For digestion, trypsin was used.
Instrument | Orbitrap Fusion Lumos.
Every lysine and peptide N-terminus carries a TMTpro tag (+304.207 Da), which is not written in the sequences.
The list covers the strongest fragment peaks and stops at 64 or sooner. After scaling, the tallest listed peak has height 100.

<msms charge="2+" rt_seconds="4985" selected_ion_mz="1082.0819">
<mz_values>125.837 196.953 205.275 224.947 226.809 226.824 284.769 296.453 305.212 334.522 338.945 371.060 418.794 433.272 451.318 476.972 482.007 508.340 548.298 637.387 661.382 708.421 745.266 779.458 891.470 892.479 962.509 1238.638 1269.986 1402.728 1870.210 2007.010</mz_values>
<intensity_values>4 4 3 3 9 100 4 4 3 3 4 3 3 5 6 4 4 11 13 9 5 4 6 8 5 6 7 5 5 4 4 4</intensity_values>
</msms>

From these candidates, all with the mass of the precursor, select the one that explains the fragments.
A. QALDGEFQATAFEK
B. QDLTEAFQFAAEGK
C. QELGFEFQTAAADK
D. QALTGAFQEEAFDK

B
Matched b and y ions stand at 2 for A, 10 for B, 5 for C and 2 for D.

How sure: 0.99
Fragment matches:
451.318,y1
508.340,y2
637.387,y3
708.421,y4
779.458,y5
433.272,b1
548.298,b2
661.382,b3
891.470,b5
962.509,b6
305.212,intact tag